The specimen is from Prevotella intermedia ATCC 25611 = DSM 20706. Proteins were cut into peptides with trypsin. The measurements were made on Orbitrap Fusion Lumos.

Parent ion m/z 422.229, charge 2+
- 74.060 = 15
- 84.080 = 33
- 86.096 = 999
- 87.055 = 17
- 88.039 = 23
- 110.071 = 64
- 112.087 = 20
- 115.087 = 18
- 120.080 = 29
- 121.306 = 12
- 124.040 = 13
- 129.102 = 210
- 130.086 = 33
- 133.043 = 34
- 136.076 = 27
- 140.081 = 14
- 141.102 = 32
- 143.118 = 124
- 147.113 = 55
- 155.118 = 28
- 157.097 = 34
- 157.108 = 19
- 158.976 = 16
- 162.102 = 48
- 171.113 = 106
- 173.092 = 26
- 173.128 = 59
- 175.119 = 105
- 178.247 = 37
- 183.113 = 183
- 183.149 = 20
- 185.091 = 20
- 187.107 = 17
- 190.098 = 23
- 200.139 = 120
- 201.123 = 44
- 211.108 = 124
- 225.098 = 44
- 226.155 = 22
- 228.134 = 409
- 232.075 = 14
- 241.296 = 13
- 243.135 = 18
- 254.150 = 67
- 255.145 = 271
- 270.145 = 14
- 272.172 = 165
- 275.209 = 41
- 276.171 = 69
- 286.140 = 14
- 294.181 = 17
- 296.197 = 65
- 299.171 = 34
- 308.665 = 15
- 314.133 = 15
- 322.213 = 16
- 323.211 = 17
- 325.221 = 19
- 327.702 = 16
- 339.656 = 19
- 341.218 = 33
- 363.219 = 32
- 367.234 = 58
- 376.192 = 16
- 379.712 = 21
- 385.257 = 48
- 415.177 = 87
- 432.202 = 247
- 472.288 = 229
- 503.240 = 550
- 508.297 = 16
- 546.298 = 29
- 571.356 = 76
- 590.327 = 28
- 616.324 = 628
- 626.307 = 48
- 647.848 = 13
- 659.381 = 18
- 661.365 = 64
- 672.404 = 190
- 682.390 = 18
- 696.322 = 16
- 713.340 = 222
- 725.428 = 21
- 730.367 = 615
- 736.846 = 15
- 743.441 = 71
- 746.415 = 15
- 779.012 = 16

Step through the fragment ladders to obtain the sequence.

Converting the precursor at m/z 422.229 (2+) to neutral mass gives 842.443 Da.

y series, reading in from the C-terminus, initial value water plus a proton (19.018):
y1 175.119: +156.101 = R
y2 272.172: +97.053 = P
y3 432.202: +160.030 = C(+57.02)
y4 503.240: +71.038 = A
y5 616.324: +113.084 = L/I
y6 730.367: +114.043 = N
Whole peptide (MH+) minus the last y ion: 113.08 = L/I

b ladder from the N-terminus, baseline proton = 1.007:
b2 228.134: +227.127 = a gap that may be A + R, or L/I + N, or Q + V (this step gives no order)
b3 341.218: +113.084 = L/I

Calculated mass 842.443 Da; matched peptide INLAC(cam)PR. These steps cannot tell L from I.

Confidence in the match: 0.99
Marked peaks: 86.10 Imm-L/I, 87.06 Imm-N, 112.09 Imm-R-NH3, 133.04 Imm-C(cam), 157.11 y1-H2O, 175.12 y1, 200.14 a2, 211.11 b2-NH3, 228.13 b2, 232.08 int. AC(cam), 255.15 y2-NH3, 272.17 y2, 299.17 int. NLA, 308.67 y5^2+, 323.21 b3-H2O, 341.22 b3, 415.18 y3-NH3, 432.20 y3, 503.24 y4, 616.32 y5, 713.34 y6-NH3, 730.37 y6
Further peaks fit a co-eluting peptide: VATVSLPR [z=2] - 171.11 b2, 385.26 y3, 472.29 y4, 571.36 y5, 672.40 y6, 743.44 y7